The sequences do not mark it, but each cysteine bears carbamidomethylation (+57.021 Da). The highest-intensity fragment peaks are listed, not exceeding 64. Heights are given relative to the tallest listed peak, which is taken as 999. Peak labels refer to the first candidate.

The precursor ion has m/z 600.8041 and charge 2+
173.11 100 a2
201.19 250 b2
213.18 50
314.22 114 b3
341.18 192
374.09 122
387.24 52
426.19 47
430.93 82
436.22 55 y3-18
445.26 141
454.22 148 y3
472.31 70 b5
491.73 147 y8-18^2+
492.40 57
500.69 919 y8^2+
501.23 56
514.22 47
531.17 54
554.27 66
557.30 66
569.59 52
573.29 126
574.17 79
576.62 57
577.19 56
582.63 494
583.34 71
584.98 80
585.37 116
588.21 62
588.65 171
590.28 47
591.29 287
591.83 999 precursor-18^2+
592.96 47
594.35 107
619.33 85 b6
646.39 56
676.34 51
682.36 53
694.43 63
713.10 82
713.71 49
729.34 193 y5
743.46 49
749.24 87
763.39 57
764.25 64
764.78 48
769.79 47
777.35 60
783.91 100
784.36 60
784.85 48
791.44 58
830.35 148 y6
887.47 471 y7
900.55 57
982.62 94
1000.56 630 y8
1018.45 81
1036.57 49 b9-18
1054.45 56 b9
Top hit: TVLGTFQCFK
Certainty: high
Modifications: only the fixed ones | Molecular formula: C55H85N13O15S | Mass error: -6.0 ppm | Bond coverage: 7 of 9 | Protein match: Plastid lipid-associated protein/fibrillin conserved domain-containing protein (AB1Y20_021516, A0AB34JIG7) | Position in protein: 393-402 | Species: Prymnesium parvum | Neutral mass: 1199.594 Da | Residues whose order the peaks leave open: T1-V2, C8-F9

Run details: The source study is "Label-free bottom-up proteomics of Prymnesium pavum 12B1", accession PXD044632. The sample was taken from Prymnesium parvum. Experimental condition: strain: 12B1; material: lyophilized cell pellet; extract: tryptic peptides (urea/SDS lysate). Proteolytic enzyme: trypsin. The peptide ions were fragmented by CID; the mass spectrometer was Orbitrap Fusion. Fragment m/z values are accurate only to about 0.5.